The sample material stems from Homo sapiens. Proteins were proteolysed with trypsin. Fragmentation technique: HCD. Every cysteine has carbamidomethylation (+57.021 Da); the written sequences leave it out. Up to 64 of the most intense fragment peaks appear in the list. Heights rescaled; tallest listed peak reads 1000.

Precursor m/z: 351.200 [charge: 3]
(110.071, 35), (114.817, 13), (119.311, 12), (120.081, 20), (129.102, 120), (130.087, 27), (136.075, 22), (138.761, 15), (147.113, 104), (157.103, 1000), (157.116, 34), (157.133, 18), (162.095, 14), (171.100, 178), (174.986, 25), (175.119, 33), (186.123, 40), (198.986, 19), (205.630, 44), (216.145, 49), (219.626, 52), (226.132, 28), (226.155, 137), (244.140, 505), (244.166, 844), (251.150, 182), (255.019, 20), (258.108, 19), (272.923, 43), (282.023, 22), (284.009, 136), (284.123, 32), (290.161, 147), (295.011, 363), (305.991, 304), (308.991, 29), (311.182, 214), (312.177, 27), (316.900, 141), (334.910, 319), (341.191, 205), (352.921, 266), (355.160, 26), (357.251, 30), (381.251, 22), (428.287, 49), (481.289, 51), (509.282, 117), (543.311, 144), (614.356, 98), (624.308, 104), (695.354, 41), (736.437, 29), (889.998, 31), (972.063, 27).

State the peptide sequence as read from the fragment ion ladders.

Precursor m/z 351.200, charge 3+, neutral mass 1050.578 Da.

y series | from C-terminus | start H2O + H+ (19.018):
y1 147.113: +128.095 = K
y2 244.166: +97.053 = P
y3 357.251: +113.085 = L/I
y4 428.287: +71.036 = A
y5 543.311: +115.024 = D
y6 614.356: +71.045 = A
Subtracting the last y ion from MH+: 437.23 = a stretch that the mass alone does not identify

We read the b series from the N-terminus, starting from a proton (1.007):
b2 244.140: +243.133 = a gap that may be D + K, or R + S (this step gives no order)
b3 341.191: +97.051 = P
b5 509.282: +168.091 = a gap that may be A + P (this step gives no order)
b6 624.308: +115.026 = D
b7 695.354: +71.046 = A
Between the last b ion and the whole peptide (MH+ - H2O): 338.22 = a stretch that the mass alone does not identify

From b 341.191, y 614.356 and the neutral mass: 97.05 = P

Reading, N- to C-terminus: (243.133 Da)PPADALPK (unresolved stretches are given as masses). Read L as L or I.

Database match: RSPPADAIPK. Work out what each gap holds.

243.133: RS, 243.133 by calculation
Whole peptide: calculated 1050.582 Da, measured 1050.578.

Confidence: 99%
Marked peaks: [(147.113, "y1"), (244.166, "y2"), (357.251, "y3"), (428.287, "y4"), (543.311, "y5"), (614.356, "y6"), (244.140, "b2"), (341.191, "b3"), (171.100, "b3++"), (219.626, "b4++"), (509.282, "b5"), (624.308, "b6"), (695.354, "b7"), (129.102, "y1-H2O"), (130.087, "y1-NH3"), (226.155, "y2-H2O"), (226.132, "b2-H2O"), (162.095, "b3-H2O++"), (216.145, "a2"), (481.289, "a5"), (258.108, "internal ADA"), (284.123, "internal PAD"), (355.160, "internal PADA")]